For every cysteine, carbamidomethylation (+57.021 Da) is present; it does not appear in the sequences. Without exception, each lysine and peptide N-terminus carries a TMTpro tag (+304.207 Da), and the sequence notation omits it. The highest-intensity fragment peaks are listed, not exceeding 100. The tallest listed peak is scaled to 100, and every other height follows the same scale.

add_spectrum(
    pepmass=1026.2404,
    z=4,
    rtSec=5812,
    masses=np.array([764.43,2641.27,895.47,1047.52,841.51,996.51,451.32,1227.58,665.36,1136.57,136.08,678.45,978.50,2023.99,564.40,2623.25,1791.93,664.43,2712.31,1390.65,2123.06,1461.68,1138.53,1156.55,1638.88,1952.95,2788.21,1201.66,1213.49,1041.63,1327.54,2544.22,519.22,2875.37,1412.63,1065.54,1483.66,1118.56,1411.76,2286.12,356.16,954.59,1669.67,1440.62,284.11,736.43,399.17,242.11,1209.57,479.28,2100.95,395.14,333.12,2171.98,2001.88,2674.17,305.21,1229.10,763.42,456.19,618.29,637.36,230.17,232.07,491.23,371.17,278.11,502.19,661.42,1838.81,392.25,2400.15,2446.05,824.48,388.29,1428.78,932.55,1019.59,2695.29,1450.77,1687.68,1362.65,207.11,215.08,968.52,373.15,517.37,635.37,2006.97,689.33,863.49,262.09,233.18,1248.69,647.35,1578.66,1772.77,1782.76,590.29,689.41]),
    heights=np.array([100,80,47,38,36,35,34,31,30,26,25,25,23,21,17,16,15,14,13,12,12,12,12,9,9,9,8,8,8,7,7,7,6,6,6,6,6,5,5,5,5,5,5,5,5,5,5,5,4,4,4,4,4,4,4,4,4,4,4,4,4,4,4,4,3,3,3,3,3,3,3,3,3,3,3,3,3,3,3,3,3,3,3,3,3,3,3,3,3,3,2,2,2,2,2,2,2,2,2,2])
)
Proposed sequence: SSWVMTCAYAPSGNYVACGGLDNICSIYNLK with a sodium ion in place of a proton (+21.982 Da); the site is not settled
Est. probability: 90%
Other candidates: n/a
Neutral mass: 4100.932 Da
What each peak is:
* 136.08 = imm. Y
* 232.07 = internal CA
* 242.11 = internal PSG
* 262.09 = internal TC
* 278.11 = internal NY
* 305.21 = intact tag
* 333.12 = internal TCA
* 356.16 = internal PSGN
* 392.25 = b(1)
* 395.14 = internal CAY
* 451.32 = y(1)
* 479.28 = b(2)
* 519.22 = internal PSGNY
* 564.40 = y(2)
* 618.29 = internal PSGNYV
* 637.36 = a(3)
* 647.35 = b(3)-H2O
* 661.42 = y(3)-NH3
* 665.36 = b(3)
* 678.45 = y(3)
* 736.43 = a(4)
* 764.43 = b(4)
* 824.48 = y(4)-NH3
* 841.51 = y(4)
* 895.47 = b(5)
* 954.59 = y(5)
* 968.52 = a(6)
* 978.50 = b(6)-H2O
* 996.51 = b(6)
* 1041.63 = y(6)
* 1138.53 = b(7)-H2O
* 1156.55 = b(7)
* 1201.66 = y(7)
* 1209.57 = b(8)-H2O
* 1227.58 = b(8)
* 1229.10 = y(19)++
* 1362.65 = a(9)
* 1390.65 = b(9)
* 1411.76 = y(9)-NH3
* 1428.78 = y(9)
* 1461.68 = b(10)
* 1952.95 = y(14)
* 2006.97 = y(15)-NH3
* 2023.99 = y(15)
* 2123.06 = y(16)
* 2286.12 = y(17)
* 2400.15 = y(18)
* 2544.22 = y(20)
* 2623.25 = y(21)-H2O
* 2641.27 = y(21)
* 2674.17 = b(22)
* 2695.29 = y(22)-NH3
* 2712.31 = y(22)
* 2788.21 = b(23)
* 2875.37 = y(23)

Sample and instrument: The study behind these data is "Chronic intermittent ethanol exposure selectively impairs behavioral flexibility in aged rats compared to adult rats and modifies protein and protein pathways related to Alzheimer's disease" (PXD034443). The biological material was derived from Rattus norvegicus. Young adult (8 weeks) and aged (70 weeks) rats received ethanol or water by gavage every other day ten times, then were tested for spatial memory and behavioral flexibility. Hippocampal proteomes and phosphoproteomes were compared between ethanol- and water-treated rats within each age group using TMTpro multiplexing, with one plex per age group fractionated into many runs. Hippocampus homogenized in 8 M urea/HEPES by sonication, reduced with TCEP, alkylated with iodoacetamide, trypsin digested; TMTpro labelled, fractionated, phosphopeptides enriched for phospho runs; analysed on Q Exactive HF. The sample: material: hippocampus; time: aged (70 weeks old at start); tmt mix: ethanol gavage and water gavage rats; fraction: 13. Proteolysis: trypsin. Acquisition was done on Q Exactive HF.